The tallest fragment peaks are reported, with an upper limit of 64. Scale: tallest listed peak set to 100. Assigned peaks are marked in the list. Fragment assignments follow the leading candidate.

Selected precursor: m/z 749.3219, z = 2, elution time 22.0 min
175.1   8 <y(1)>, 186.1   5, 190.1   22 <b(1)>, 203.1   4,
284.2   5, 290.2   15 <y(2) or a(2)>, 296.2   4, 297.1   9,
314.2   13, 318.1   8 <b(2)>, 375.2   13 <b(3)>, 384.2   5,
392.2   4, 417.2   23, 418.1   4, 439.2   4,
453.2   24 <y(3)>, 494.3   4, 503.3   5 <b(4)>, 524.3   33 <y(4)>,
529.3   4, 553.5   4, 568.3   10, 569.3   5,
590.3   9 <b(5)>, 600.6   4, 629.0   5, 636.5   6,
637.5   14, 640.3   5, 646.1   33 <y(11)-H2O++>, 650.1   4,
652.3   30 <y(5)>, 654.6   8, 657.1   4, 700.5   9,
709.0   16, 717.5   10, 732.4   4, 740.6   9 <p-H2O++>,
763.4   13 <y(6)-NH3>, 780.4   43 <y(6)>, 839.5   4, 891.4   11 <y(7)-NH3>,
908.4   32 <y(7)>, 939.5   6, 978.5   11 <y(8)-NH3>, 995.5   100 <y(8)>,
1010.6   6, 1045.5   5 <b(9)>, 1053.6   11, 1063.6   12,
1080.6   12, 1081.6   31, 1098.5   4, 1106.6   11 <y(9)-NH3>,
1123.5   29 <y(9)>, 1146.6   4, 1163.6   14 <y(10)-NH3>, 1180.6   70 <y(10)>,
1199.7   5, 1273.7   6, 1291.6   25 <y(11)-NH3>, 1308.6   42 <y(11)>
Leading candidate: (+42.01)-M(+15.99)QGQSQQQAYDR (99%)
Mods: acetylation on the N-terminus and oxidation on M1
Chemical formula: C59H92N20O24S
Calculated mass: 1496.6314 Da
Explained intensity: 68%
Bond coverage: 10 of 11
Measured neutral mass: 1496.629 Da

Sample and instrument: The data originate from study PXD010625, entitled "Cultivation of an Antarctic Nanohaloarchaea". Recorded for this sample: run type: fraction series; organism: Candidatus Nanohaloarchaeum antarcticus with Halorubrum lacusprofundi (enrichment co-culture); material: cells (whole cell protein extract); extract: SDS-PAGE gel slice, in-gel trypsin digest; fraction: gel slice below 52 kDa. Cleavage enzyme: trypsin. The mass spectrometer was Orbitrap Fusion Lumos. Low-resolution MS/MS; allow 0.5 m/z on fragment masses.